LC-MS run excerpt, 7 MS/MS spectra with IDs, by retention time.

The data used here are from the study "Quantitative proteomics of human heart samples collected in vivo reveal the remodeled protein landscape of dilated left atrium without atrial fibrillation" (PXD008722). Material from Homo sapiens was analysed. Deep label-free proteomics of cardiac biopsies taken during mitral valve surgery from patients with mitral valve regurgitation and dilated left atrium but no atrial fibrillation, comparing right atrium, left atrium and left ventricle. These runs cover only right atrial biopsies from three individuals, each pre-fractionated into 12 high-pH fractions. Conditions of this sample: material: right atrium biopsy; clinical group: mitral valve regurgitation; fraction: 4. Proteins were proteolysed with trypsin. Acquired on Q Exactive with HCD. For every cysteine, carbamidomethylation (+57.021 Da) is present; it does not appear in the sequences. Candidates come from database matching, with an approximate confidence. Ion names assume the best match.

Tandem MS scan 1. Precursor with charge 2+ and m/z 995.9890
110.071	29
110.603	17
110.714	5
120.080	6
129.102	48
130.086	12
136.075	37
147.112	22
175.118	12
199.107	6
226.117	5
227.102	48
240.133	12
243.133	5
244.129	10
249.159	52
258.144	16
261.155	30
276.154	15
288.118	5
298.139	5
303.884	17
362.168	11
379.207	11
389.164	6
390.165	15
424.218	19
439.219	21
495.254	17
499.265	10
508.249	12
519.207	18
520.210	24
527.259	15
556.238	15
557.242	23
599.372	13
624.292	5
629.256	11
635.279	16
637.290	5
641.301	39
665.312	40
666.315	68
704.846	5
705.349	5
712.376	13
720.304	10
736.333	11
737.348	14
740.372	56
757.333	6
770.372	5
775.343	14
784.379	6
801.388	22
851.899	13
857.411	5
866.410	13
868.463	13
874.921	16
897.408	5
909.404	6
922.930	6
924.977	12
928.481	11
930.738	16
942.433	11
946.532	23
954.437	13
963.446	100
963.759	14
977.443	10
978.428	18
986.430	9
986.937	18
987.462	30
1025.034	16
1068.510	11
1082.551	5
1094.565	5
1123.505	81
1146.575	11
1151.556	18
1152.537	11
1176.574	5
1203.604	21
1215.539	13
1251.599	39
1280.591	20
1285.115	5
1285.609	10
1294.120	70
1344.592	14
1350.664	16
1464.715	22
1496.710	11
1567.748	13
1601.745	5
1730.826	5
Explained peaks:
  147.112 y1+ +K
  261.155 y2+ +N
  424.218 y3+ +Y
  495.254 y4+ +A
  624.292 y5+ +E
  897.408 y7+ +CL
  1123.505 y9+ +PE
  1251.599 y10+ +K
  1350.664 y11+ +V
  1464.715 y12+ +N
  801.388 y13++ +H
  874.921 y14++ +F
  243.133 b2+ +LQ(+0.98)
  527.259 b4+ +FH
  641.301 b5+ +N
  740.372 b6+ +V
  868.463 b7+ +K
  1094.565 b9+ +PE
  1496.710 b12+ +CLE
  1567.748 b13+ +A
  784.379 b13++
  1730.826 b14+ +Y
  922.930 b15++ +N
  129.102 y1-H2O+
  130.086 y1-NH3+
  244.129 y2-NH3+
  866.410 y14-NH3++
  499.265 a4+
  712.376 a6+
  987.462 parent-NH3++
  629.256 int PECLE
  110.071 imm. H
  120.080 imm. F
  136.075 imm. Y
Sequence: LQ(+0.98)FHNVKPECLEAYNK (confidence 98%)
Bond coverage: 12 of 15 | Protein: Protein NipSnap homolog 2 (NIPSNAP2, O75323)

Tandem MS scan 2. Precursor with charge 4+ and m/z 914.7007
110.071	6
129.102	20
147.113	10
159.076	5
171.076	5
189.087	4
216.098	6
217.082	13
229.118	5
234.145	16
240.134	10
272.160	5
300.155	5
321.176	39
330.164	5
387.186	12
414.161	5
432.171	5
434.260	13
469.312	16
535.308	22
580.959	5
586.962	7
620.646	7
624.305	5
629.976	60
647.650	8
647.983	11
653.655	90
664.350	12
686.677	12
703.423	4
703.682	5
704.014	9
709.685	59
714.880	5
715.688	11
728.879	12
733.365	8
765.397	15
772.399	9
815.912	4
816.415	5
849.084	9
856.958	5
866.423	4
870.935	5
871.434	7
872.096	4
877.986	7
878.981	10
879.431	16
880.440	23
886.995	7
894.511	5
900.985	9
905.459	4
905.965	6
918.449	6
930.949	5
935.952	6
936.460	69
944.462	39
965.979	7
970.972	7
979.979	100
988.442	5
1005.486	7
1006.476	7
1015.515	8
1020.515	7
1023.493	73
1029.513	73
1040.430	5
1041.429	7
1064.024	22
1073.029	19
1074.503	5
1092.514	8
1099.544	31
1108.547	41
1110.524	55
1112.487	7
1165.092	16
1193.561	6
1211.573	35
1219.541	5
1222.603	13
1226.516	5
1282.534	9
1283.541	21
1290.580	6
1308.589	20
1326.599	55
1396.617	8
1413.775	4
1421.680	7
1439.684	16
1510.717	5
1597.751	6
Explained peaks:
  147.113 y1+ +K
  234.145 y2+ +S
  321.176 y3+ +S
  434.260 y4+ +L
  535.308 y5+ +T
  664.350 y6+ +E
  765.397 y7+ +T
  879.431 y8+ +N
  936.460 y9+ +G
  1023.493 y10+ +S
  1110.524 y11+ +S
  1211.573 y12+ +T
  1326.599 y13+ +D
  1439.684 y14+ +L
  1510.717 y15+ +A
  1597.751 y16+ +S
  469.312 b4+
  703.423 b6+ +PH
  728.879 b13++
  772.399 b14++ +S
  815.912 b15++ +S
  586.962 b16+++ +Q
  944.462 b17++ +E
  629.976 b17+++
  979.979 b18++ +A
  653.655 b18+++
  1029.513 b19++ +V
  686.677 b19+++
  1073.029 b20++ +S
  715.688 b20+++
  1108.547 b21++ +A
  1165.092 b22++ +L
  1222.603 b23++ +D
  849.084 b24+++ +T
  1074.503 b31+++
  129.102 y1-H2O+
  918.449 y9-H2O+
  1005.486 y10-H2O+
  1092.514 y11-H2O+
  1193.561 y12-H2O+
  1308.589 y13-H2O+
  1421.680 y14-H2O+
  240.134 b2-NH3+
  870.935 b16-H2O++
  871.434 b16-NH3++
  935.952 b17-NH3++
  970.972 b18-H2O++
  1020.515 b19-H2O++
  1064.024 b20-H2O++
  1099.544 b21-H2O++
  159.076 int SA
  171.076 int TS-H2O
  189.087 int TS
  216.098 int SQ
  217.082 int ES
  229.118 int LD
  272.160 int SAL
  300.155 int EAV
  330.164 int LDT
  387.186 int EAVS
  432.171 int SSQE
  110.071 imm. H
  816.415 b15++ M+1
  880.440 y8+ M+1
Sequence: KQVLPHSAEESHLSSQEAVSALDTSSGNTETLSSK with an M+1 precursor (confidence 99%)
Bond coverage: 24 of 34 | Protein: Cardiomyopathy-associated protein 5 (CMYA5, Q8N3K9)

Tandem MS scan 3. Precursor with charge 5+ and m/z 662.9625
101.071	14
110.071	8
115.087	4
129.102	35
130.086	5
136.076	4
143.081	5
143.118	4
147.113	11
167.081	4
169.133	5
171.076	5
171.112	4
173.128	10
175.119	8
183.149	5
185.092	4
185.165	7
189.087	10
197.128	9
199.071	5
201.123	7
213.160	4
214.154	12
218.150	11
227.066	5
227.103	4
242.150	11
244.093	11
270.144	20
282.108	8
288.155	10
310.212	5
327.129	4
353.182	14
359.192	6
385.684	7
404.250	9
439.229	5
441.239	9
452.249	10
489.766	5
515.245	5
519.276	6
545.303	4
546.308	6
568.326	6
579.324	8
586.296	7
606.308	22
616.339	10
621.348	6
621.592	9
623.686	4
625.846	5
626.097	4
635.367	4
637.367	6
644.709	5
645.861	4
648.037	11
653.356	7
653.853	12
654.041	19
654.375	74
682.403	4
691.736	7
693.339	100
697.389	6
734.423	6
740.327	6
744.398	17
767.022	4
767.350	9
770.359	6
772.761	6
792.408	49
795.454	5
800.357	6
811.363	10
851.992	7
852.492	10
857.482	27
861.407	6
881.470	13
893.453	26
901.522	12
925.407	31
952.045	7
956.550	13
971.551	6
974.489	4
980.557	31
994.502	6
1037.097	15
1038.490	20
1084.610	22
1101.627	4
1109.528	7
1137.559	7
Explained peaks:
  147.113 y1+ +K
  218.150 y2+ +A
  404.250 y4+ +SV
  519.276 y5+ +D
  606.308 y6+ +S
  693.339 y7+ +S
  792.408 y8+ +V
  893.453 y9+ +T
  994.502 y10+ +T
  1109.528 y11+ +D
  359.192 b3+ +KTE
  881.470 b8+
  441.239 b8++
  489.766 b9++ +P
  546.308 b10++ +I
  697.389 b13++ +SSK
  795.454 b15++ +PV
  851.992 b16++ +I
  568.326 b16+++
  901.522 b17++ +V
  952.045 b18++ +T
  980.557 b19++ +G
  654.041 b19+++
  1037.097 b20++ +L
  691.736 b20+++
  734.423 b21+++ +Q
  772.761 b22+++ +D
  129.102 y1-H2O+
  130.086 y1-NH3+
  201.123 y2-NH3+
  637.367 b6-H2O+
  971.551 b19-H2O++
  270.144 int ISS-H2O
  288.155 int ISS
  310.212 int PVI
  101.071 imm. Q
  654.375 b19+++ M+1
  852.492 b16++ M+1
Sequence: KTEPKAPEPISSKPVIVTGLQDTTVSSDSVAK with an M+1 precursor (confidence 99%)
Bond coverage: 21 of 31 | Protein: Titin (TTN, Q8WZ42)

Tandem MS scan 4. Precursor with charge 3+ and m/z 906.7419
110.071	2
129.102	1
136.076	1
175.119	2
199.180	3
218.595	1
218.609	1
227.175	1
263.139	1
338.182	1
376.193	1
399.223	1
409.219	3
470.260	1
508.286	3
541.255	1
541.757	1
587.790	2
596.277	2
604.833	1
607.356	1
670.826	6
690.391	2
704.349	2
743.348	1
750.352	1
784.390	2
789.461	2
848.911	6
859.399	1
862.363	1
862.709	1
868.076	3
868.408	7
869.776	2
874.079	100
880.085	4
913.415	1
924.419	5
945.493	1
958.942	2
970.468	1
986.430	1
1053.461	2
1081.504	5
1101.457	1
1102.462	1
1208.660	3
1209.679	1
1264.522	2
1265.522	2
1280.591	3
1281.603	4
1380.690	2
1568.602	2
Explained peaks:
  175.119 y1+ +R
  704.349 y6+
  587.790 y10++
  924.419 b8+
  1053.461 b9+ +E
  1280.591 b11+ +LN
  670.826 y12-H3PO4++
  784.390 y14-H3PO4++
  848.911 y15-H3PO4++
  958.942 b17-H3PO4++
  874.079 parent-H3PO4+++
  1281.603 b11+ M+1
Sequence: AFTGREFDELNPS(+79.97)AQRDACLNAR (confidence 90%)
Bond coverage: 6 of 22 | Protein: Sarcoplasmic/endoplasmic reticulum calcium ATPase 2 (ATP2A2, P16615)

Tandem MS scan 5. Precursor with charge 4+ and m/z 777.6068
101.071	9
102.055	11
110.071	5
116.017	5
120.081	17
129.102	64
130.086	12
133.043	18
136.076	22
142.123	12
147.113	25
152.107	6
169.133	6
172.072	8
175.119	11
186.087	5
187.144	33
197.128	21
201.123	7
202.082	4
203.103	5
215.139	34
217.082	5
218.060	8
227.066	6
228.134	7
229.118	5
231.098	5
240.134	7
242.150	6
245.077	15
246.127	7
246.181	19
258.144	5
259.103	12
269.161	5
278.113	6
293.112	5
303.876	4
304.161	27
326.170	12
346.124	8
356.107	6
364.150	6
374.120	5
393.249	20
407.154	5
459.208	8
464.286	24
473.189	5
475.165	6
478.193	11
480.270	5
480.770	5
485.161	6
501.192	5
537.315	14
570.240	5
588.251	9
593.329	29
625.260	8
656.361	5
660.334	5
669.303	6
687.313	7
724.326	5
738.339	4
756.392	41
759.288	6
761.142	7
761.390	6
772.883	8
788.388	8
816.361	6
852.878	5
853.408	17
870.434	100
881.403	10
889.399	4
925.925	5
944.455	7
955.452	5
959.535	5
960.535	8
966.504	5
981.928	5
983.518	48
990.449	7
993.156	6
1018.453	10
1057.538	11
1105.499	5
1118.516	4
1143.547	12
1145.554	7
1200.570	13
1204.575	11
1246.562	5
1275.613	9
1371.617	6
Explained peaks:
  147.113 y1+ +K
  246.181 y2+ +V
  393.249 y3+ +F
  197.128 y3++
  464.286 y4+ +A
  593.329 y5+ +E
  756.392 y6+ +Y
  870.434 y7+ +N
  983.518 y8+ +I
  1143.547 y9+ +C
  1200.570 y10+ +G
  215.139 b2+ +LT
  459.208 b4+ +ED
  588.251 b5+ +E
  687.313 b6+ +V
  816.361 b7+ +E
  944.455 b8+ +K
  1057.538 b9+ +L
  1204.575 b10+ +M(+15.99)
  1275.613 b11+ +A
  852.878 b15++
  981.928 b18++ +SNG
  129.102 y1-H2O+
  130.086 y1-NH3+
  853.408 y7-NH3+
  326.170 b3-H2O+
  570.240 b5-H2O+
  669.303 b6-H2O+
  187.144 a2+
  172.072 int NG
  186.087 int GQ
  201.123 int EV-CO
  202.082 int SN
  203.103 int TE-CO
  217.082 int ED-CO
  218.060 int GC
  227.066 int ED-H2O
  228.134 int IN
  229.118 int EV
  231.098 int TE
  240.134 int EK-H2O
  245.077 int ED
  258.144 int EK
  259.103 int SNG
  278.113 int NY
  293.112 int YE
  346.124 int TED
  356.107 int EDE-H2O
  364.150 int YEA
  374.120 int EDE
  407.154 int NYE
  473.189 int EDEV
  475.165 int TEDE
  478.193 int NYEA
  101.071 imm. Q
  102.055 imm. E
  120.081 imm. F
  133.043 imm. C(cam)
  136.076 imm. Y
Sequence: LTEDEVEKLM(+15.99)AGQEDSNGCINYEAFVK with an M+2 precursor (confidence 95%)
Bond coverage: 20 of 26 | Protein: Myosin light chain 3 (MYL3, P08590)

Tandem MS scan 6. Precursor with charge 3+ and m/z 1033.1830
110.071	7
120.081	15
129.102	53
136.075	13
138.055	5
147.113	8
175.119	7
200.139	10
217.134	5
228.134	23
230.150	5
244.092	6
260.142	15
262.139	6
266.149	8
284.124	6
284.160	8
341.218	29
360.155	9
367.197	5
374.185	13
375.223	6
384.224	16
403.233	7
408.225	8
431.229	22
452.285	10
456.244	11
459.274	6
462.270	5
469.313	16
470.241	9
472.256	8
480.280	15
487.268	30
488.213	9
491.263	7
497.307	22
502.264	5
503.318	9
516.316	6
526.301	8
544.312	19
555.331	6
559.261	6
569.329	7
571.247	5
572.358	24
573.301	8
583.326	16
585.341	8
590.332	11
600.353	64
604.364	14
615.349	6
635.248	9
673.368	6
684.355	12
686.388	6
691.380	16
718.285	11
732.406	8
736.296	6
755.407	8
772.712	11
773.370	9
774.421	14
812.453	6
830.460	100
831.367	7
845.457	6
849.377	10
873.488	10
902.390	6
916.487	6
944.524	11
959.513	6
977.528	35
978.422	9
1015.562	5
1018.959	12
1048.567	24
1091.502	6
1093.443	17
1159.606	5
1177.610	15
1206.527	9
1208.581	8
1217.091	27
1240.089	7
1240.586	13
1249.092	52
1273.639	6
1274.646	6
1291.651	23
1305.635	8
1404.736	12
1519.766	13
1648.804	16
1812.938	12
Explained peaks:
  147.113 y1+ +K
  262.139 y2+ +D
  375.223 y3+ +L
  503.318 y4+ +K
  604.364 y5+ +T
  830.460 y7+ +PE
  977.528 y8+ +F
  1048.567 y9+ +A
  1177.610 y10+ +E
  1291.651 y11+ +N
  1404.736 y12+ +L
  1519.766 y13+ +D
  1648.804 y14+ +E
  1249.092 y21++
  1305.635 y22++ +I
  260.142 b2+ +MK
  374.185 b3+ +N
  487.268 b4+ +L
  600.353 b5+ +I
  129.102 y1-H2O+
  812.453 y7-H2O+
  1159.606 y10-H2O+
  1273.639 y11-H2O+
  1217.091 y21-CH4SO++
  1240.089 y21-H2O++
  1240.586 y21-NH3++
  470.241 b4-NH3+
  583.326 b5-NH3+
  459.274 a4+
  572.358 a5+
  200.139 int NL-CO
  228.134 int NL
  230.150 int TK
  244.092 int DQ
  341.218 int NLI
  360.155 int PFD
  456.244 int PETK
  469.313 int KNLI
  488.213 int PFDQ
  569.329 int PETKL
  635.248 int PFDQM(+15.99)
  684.355 int PETKLD
  736.296 int PFDQM(+15.99)T
  120.081 imm. F
  1274.646 y11-H2O+ M+1
Sequence: MKNLIPFDQM(+15.99)TIEDLNEAFPETKLDK with an M+1 precursor (confidence 98%)
Bond coverage: 17 of 25 | Protein: ATP synthase peripheral stalk subunit d, mitochondrial (ATP5PD, O75947)

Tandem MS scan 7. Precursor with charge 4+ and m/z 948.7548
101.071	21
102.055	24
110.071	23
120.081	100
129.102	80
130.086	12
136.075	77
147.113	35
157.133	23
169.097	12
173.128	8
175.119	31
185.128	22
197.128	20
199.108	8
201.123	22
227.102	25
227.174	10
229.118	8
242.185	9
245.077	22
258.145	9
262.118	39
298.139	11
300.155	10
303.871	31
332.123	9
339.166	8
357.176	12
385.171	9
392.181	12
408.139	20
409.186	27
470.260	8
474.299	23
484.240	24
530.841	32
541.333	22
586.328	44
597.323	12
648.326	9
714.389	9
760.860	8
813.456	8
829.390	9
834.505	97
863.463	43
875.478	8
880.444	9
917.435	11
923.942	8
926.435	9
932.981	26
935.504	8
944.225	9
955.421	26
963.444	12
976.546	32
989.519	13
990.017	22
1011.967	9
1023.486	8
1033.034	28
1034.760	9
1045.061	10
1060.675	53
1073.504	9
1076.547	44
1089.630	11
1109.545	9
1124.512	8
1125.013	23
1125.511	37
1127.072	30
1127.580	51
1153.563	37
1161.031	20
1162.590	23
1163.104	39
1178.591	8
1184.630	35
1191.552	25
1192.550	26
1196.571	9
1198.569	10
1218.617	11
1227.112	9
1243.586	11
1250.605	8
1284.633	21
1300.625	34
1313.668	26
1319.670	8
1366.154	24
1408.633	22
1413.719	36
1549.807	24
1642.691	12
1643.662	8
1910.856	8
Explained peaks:
  147.113 y1+ +K
  173.128 y3++ +VV
  863.463 y8+
  976.546 y9+ +L
  1089.630 y10+ +I
  1549.807 y14+
  932.981 y17++ +DSI
  989.519 y18++ +L
  1033.034 y19++ +S
  1076.547 y20++ +S
  1127.072 y21++ +T
  1162.590 y22++ +A
  1227.112 y23++ +E
  1284.633 y24++ +D
  1366.154 y25++ +Y
  185.128 b2+ +AI
  541.333 b5+ +LKD
  834.505 b8+ +PPV
  474.299 b9++ +I
  1060.675 b10+ +L
  530.841 b10++
  129.102 y1-H2O+
  130.086 y1-NH3+
  1218.617 y23-NH3++
  1163.104 b22-H2O++
  157.133 a2+
  392.181 int LYD
  408.139 int YDE
  102.055 imm. E
  136.075 imm. Y
  990.017 y18++ M+1
  1127.580 y21++ M+1
Sequence: AILKDPPVILYDEATSSLDSITEETILGAM(+15.99)KDVVK with an M+1 precursor (confidence 99%)
Bond coverage: 19 of 34 | Protein: Iron-sulfur clusters transporter ABCB7, mitochondrial (ABCB7, O75027)